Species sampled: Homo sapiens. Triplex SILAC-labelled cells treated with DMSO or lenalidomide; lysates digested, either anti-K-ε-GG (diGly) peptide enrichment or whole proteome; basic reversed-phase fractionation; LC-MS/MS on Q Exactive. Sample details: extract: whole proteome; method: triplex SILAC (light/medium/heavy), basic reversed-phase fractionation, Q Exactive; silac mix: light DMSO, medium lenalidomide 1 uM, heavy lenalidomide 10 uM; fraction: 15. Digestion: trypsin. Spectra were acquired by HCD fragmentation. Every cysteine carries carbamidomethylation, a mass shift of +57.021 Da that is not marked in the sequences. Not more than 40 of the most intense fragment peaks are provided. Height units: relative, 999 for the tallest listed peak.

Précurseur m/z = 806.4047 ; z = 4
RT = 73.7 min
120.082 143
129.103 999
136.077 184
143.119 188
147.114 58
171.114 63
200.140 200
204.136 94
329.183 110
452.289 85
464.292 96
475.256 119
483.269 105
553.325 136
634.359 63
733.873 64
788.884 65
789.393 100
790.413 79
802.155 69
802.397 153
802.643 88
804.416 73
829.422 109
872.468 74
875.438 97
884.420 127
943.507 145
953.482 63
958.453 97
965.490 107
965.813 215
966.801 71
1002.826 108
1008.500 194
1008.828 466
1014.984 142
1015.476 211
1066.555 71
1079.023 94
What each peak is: {"147.114": "y1 +K", "204.136": "y2 +G", "464.292": "y4 +LF", "553.325": "y9++", "733.873": "y12++ +MDD", "884.420": "y15++ +GED", "1014.984": "y17++ +NF", "1079.023": "y18++ +K", "965.490": "y24+++", "1008.500": "y25+++ +E", "200.140": "b2 +AK", "329.183": "b3 +E", "790.413": "b7", "953.482": "b8 +Y", "1066.555": "b9 +I", "129.103": "y1-H2O", "802.155": "precursor-NH3++++", "120.082": "F immonium", "136.077": "Y immonium", "1008.828": "y25+++ isotope"}
Candidate sequences:
#1 AKEFTNVYIKNFGEDMDDERLKDLFGK (0.90)
Theoretical neutral mass: 3221.5703 Da; Error: +6.0 ppm; Backbone bonds with an ion: 12 of 26; Taxon: Homo sapiens; Precursor neutral mass: 3221.590 Da